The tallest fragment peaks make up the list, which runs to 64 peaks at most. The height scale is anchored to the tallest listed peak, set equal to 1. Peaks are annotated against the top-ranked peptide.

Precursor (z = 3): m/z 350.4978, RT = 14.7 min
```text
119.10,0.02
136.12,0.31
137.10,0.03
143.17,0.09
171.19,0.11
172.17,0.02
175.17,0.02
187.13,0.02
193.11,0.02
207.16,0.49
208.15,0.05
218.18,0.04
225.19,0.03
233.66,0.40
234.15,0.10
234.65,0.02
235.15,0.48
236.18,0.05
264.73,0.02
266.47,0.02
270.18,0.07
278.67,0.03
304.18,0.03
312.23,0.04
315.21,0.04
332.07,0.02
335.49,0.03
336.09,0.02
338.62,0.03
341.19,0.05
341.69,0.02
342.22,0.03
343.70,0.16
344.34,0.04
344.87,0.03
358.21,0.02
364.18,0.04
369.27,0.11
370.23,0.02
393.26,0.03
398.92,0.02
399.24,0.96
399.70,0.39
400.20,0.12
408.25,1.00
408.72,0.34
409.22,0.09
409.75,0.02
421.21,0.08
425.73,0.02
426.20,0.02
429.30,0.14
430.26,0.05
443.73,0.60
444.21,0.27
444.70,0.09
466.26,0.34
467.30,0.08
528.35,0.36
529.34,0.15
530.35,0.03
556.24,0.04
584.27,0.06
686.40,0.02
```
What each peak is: 175.17 (y1) | 312.23 (y2) | 369.27 (y3) | 466.26 (y4) | 233.66 (y4²⁺) | 315.21 (y5²⁺) | 686.40 (y6) | 343.70 (y6²⁺) | 408.25 (y7²⁺) | 443.73 (y8²⁺) | 235.15 (b2) | 364.18 (b3) | 421.21 (b4) | 584.27 (b5) | 429.30 (b8-H2O²⁺) | 207.16 (a2) | 136.12 (Imm-Y) | 370.23 (y3 13C) | 467.30 (y4 13C)
Best candidate: YAEGYPGHR
Assignment confidence: almost certain, 99%
PTMs: none; Chemical formula: C47H64N14O14; Calculated monoisotopic mass: 1048.4726 Da; Precursor mass error: -1.0 ppm; Explained intensity: 52%; Cleavages seen: 8 of 8; From protein: Serine hydroxymethyltransferase (glyA, B7GTL3); Position in protein: 65-73; Taxon: Bifidobacterium longum; Precursor neutral mass: 1048.472 Da; Order not fixed by the main ion series: none

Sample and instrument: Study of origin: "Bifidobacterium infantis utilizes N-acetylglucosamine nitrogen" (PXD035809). Species listed for the study: Bifidobacterium longum subsp. infantis and Bifidobacterium longum subsp. infantis ATCC 15697 = JCM 1222 = DSM 20088. The sample: strain: ATCC 15697 (UMA 272); material: cells; medium: modified MRS with L-cysteine 0.03% only; time: mid-exponential phase. The digest was prepared with trypsin. MS/MS acquired on Orbitrap Fusion. Fragments were measured at unit resolution, so match them within 0.5 m/z.